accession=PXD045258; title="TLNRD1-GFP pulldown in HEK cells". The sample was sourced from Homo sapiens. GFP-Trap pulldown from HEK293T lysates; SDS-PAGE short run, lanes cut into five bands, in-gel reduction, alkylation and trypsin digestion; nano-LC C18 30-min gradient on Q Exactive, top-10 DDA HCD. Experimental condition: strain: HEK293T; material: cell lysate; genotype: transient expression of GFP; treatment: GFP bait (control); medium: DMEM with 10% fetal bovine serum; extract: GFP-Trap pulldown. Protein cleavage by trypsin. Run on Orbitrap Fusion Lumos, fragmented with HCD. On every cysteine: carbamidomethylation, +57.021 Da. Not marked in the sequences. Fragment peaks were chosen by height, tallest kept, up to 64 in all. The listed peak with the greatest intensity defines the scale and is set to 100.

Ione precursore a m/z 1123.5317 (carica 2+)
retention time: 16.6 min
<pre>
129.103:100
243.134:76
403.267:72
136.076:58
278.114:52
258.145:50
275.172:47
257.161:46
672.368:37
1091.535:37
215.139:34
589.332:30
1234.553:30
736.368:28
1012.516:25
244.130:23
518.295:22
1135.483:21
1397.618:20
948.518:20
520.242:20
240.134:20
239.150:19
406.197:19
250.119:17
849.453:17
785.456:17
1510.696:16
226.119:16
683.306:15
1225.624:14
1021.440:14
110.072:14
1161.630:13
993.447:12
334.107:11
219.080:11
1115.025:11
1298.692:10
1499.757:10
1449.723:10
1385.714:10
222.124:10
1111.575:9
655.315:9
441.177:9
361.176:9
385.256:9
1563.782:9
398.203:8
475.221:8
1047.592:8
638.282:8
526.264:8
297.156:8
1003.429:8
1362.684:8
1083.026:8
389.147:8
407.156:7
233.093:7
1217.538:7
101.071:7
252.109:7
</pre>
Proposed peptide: LEYNYNSHNVYIM[Oxidation]ADKQK
Estimated confidence: 0.99
Lower-ranked matches: none found
Modifications: oxidation on M13
Molecular formula: C99H148N26O32S
Bond coverage: 15 of 17
Measured neutral mass: 2245.049 Da
What each peak is: y(2)+ = 275.172, y(3)+ = 403.267, y(4)+ = 518.295, y(5)+ = 589.332, y(6)+ = 736.368, y(7)+ = 849.453, y(8)+ = 1012.516, y(9)+ = 1111.575, y(10)+ = 1225.624, y(11)+ = 1362.684, y(12)+ = 1449.723, b(2)+ = 243.134, b(3)+ = 406.197, b(4)+ = 520.242, b(5)+ = 683.306, b(8)+ = 1021.440, b(9)+ = 1135.483, b(10)+ = 1234.553, b(11)+ = 1397.618, b(12)+ = 1510.696, y(1)-H2O+ = 129.103, y(2)-H2O+ = 257.161, y(2)-NH3+ = 258.145, y(3)-H2O+ = 385.256, y(6)-CH4SO+ = 672.368, y(7)-CH4SO+ = 785.456, y(8)-CH4SO+ = 948.518, y(9)-CH4SO+ = 1047.592, y(10)-CH4SO+ = 1161.630, y(11)-CH4SO+ = 1298.692, y(12)-CH4SO+ = 1385.714, y(13)-CH4SO+ = 1499.757, b(8)-H2O+ = 1003.429, a(2)+ = 215.139, a(5)+ = 655.315, a(8)+ = 993.447, p-CH4SO++ = 1091.535, p-NH3++ = 1115.025, internal M[Oxidation]A = 219.080, internal DK = 244.130, internal YN-CO = 250.119, internal HN = 252.109, internal YN = 278.114, internal M[Oxidation]AD = 334.107, internal EYN-H2O = 389.147, internal EYN = 407.156, internal YNY = 441.177, imm Q = 101.071, imm H = 110.072, imm Y = 136.076